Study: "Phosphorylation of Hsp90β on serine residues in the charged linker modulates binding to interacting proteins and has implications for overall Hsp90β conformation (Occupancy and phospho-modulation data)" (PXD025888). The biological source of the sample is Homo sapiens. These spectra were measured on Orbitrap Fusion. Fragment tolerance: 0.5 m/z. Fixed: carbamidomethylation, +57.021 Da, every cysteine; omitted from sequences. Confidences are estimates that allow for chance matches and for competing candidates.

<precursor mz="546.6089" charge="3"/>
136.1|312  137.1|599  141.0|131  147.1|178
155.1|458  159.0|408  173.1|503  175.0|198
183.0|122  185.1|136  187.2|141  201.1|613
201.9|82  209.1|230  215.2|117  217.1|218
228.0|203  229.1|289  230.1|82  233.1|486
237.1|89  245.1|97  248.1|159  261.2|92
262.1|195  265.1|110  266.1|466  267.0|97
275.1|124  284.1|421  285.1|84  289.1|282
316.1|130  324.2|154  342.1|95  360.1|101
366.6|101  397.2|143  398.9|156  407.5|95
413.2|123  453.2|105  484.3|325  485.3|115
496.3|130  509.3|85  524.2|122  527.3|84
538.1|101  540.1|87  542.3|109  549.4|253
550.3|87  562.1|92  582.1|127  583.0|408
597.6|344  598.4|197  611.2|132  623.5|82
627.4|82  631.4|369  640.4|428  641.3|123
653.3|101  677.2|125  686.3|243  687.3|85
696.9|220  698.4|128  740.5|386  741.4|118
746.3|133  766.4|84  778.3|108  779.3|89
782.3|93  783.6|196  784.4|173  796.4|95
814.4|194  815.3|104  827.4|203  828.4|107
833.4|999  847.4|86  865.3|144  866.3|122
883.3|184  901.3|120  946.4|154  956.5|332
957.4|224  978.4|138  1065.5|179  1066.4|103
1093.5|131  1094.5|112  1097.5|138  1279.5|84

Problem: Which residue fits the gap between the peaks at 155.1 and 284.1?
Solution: Here the gap is 129.0, a match for glutamate (E) with its residue mass of 129.0.

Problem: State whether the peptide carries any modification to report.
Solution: Yes, a heavy SILAC label on K15.

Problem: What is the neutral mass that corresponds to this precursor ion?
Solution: It comes to 1636.805 Da, via (m/z − 1.00728) × 3.

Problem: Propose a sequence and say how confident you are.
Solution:
* ASSLDAHEETISIEK(+8.01), confident, 99%

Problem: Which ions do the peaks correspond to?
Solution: y1-H2O at 137.1, b2-H2O at 141.0, y1 at 155.1, b2 at 159.0, b3-H2O at 228.0, y2-H2O at 266.1, y2 at 284.1, y3 at 397.2, y4 at 484.3, y4+i at 485.3, y10²⁺ at 583.0, y11²⁺ at 640.4, y12²⁺ at 696.9, y6 at 698.4, y13²⁺ at 740.5, y7 at 827.4, y7+i at 828.4, y8 at 956.5, y8+i at 957.4, y9 at 1093.5, y9+i at 1094.5, y11 at 1279.5